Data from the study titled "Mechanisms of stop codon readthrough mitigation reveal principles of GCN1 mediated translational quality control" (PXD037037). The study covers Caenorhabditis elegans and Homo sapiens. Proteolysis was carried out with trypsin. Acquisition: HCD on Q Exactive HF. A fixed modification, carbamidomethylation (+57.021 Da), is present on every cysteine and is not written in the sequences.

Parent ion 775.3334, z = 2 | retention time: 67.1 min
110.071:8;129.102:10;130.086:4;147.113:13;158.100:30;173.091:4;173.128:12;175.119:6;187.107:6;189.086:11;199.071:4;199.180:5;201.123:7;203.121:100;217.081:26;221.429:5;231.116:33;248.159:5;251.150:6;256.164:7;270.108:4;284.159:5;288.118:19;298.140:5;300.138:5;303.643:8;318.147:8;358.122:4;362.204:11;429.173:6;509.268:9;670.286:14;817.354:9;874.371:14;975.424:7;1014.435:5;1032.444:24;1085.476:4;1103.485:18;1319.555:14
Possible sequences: {"MVSEAGTGFCFN(deam)TK": "fair, 65%"}
Observed mass: 1548.652 Da
Fragment ions: y1-18 129.102, y1-17 130.086, y1 147.113, int. VS 187.107, int. SE-28 189.086, int. SE-18 199.071, a2 203.121, int. SE 217.081, b2 231.116, y2 248.159, int. SEA-18 270.108, int. SEA 288.118, b3-18 300.138, b3 318.147, y5 670.286, y6 817.354, y7 874.371, y8 975.424, y9-18 1014.435, y9 1032.444, y10-18 1085.476, y10 1103.485, y12 1319.555